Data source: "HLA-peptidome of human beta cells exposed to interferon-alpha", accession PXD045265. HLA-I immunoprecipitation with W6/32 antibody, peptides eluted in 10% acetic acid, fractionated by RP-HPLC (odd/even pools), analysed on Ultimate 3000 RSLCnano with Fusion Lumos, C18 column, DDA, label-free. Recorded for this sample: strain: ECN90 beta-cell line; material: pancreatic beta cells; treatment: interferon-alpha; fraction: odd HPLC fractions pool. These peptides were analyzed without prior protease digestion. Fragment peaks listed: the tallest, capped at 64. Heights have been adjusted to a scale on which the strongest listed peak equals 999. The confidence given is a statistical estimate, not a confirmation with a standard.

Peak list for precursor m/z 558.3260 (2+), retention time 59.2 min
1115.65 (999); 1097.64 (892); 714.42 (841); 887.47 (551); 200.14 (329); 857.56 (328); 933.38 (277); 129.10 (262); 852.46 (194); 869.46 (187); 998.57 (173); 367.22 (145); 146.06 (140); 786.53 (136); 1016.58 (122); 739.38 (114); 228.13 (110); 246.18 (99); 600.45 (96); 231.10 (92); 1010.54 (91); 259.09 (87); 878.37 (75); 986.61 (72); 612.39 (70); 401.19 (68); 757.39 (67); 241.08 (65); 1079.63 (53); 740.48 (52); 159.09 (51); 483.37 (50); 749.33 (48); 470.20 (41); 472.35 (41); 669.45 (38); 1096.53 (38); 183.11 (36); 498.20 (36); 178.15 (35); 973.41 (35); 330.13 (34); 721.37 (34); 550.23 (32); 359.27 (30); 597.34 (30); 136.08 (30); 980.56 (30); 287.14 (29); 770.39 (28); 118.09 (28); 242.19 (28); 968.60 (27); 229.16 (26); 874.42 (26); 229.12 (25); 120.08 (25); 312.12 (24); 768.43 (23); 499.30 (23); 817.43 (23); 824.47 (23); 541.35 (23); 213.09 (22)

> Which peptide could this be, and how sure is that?
EEAWKLLKV (near certain, 99%)

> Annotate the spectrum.
118.09 y1; 246.18 y2; 359.27 y3; 472.35 y4; 600.45 y5; 786.53 y6; 857.56 y7; 986.61 y8; 259.09 b2; 330.13 b3; 757.39 b6; 998.57 b8; 229.16 y2-NH3; 968.60 y8-H2O; 241.08 b2-H2O; 312.12 b3-H2O; 498.20 b4-H2O; 739.38 b6-H2O; 852.46 b7-H2O; 980.56 b8-H2O; 231.10 a2; 1115.65 precursor; 483.37 int(KLLK); 499.30 int(AWKL); 541.35 int(WKLL); 159.09 immonium W

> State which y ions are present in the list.
y1, y2, y3, y4, y5, y6, y7 and y8.

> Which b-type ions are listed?
b2, b3, b6 and b8.

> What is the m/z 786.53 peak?
At m/z 786.53: y6, corresponding to the last 6 residues (WKLLKV), charge 1+.

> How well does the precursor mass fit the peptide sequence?
m/z (calc) = 558.3266; error = -1.1 ppm.